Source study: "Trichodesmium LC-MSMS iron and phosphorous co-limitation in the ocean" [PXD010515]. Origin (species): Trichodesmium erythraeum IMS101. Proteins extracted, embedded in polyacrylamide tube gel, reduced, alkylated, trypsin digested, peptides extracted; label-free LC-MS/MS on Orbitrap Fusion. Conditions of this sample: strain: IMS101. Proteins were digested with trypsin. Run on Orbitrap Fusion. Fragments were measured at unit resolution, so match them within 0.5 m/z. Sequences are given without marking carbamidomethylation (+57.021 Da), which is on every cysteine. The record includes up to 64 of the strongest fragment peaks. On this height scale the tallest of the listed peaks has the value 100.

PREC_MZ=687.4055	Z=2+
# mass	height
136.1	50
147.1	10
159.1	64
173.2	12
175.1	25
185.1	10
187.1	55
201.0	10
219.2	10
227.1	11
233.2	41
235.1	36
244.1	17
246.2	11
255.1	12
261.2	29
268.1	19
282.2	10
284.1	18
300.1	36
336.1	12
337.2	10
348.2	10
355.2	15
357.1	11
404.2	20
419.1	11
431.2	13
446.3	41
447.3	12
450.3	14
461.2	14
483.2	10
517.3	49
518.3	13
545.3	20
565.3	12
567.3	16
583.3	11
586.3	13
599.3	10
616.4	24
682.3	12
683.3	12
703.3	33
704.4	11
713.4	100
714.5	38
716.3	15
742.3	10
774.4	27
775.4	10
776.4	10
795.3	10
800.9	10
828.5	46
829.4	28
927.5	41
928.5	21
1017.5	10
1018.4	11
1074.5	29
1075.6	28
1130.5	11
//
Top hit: SVIFVDPAVSLVK - high
Mods: none | Chemical formula: C65H108N14O18 | Monoisotopic mass: 1372.7966 Da | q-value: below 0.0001 | Source protein: Glutamate racemase (murI, Q11A19) | Location: 203-215 | Precursor neutral mass: 1372.796 Da | Residues whose order the peaks leave open: S1-V2, S10-L11
Fragment matches:
  713.4 y7
  159.1 a2
  187.1 b2
  828.5 y8
  446.3 y4
  927.5 y9
  714.5 y7 13C
  300.1 b3
  1074.5 y10
  616.4 y6
  545.3 y5
  246.2 y2
  599.3 y6-17
  147.1 y1
  282.2 b3-18